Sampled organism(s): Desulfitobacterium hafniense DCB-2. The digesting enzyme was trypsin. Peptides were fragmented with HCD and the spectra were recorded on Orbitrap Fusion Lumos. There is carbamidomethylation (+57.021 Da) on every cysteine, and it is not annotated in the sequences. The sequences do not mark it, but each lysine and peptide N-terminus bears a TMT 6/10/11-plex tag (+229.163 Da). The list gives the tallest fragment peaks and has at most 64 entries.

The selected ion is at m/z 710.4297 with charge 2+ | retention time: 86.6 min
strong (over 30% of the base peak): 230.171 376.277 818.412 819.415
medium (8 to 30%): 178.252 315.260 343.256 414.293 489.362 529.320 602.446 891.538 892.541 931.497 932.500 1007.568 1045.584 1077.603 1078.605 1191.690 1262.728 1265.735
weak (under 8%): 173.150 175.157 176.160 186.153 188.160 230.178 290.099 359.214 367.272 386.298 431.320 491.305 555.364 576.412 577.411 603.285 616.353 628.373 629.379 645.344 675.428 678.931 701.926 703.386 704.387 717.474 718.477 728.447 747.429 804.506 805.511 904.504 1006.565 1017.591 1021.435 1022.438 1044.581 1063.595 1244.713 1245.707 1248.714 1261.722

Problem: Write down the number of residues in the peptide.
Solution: It has 9 residues.

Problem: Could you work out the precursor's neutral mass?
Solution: Multiplying (m/z − 1.00728) by 2 gives a neutral mass of 1418.845 Da.

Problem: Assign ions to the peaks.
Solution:
376.277,y1 +K
489.362,y2 +L
602.446,y3 +L
717.474,y4 +D
804.506,y5 +S
891.538,y6 +S
1006.565,y7 +D
1077.603,y8 +A
343.256,b1 +I
414.293,b2 +A
529.320,b3 +D
616.353,b4 +S
703.386,b5 +S
818.412,b6 +D
931.497,b7 +L
1044.581,b8 +L
315.260,a1
386.298,a2
290.099,internal-DSS
230.171,tag ion
805.511,y5 M+1

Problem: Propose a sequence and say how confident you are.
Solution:
* IADSSDLLK	99%

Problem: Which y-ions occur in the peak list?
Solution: y1, y2, y3, y4, y5, y6, y7 and y8.

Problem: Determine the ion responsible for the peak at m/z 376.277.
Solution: The peak at m/z 376.277 is the ion y1, which here means the last residue (K), charge 1+.

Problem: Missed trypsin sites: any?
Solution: No site was missed.